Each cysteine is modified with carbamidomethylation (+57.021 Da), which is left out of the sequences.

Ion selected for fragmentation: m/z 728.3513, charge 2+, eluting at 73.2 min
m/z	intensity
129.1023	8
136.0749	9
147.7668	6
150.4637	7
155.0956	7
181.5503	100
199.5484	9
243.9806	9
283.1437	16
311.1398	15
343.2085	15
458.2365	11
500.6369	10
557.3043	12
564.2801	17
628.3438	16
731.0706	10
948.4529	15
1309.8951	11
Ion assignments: 564.2801 -> y10-18(2+); 628.3438 -> y6; 283.1437 -> a2; 343.2085 -> y3; 311.1398 -> b2; 557.3043 -> y5; 458.2365 -> y4; 136.0749 -> imm Y
Proposed sequence: FYQEM[+15.9949]LAVDAPR
Reliability: fairly confident, 90%
Precursor error: +1.1 ppm | Backbone bonds with an ion: 5 of 11 | From protein: Insulin-degrading enzyme (Ide, Q9JHR7) | Species: Mus musculus | Residues whose order the peaks leave open: F1-Y2, Q3-L6, A10-R12

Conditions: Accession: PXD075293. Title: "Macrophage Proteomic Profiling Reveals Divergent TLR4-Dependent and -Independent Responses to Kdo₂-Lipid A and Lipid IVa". The material is from Mus musculus. Experimental condition: strain: immortalized bone-marrow-derived macrophages (iBMDM); material: cells; genotype: AOAH knockout; treatment: Pam3CSK4 priming then transfected Kdo2-lipid A (double stimulation); time: 6 h priming then 24 h transfection. The proteins had been digested by trypsin. The mass spectrometer used was LTQ Orbitrap Elite, with HCD as the fragmentation method.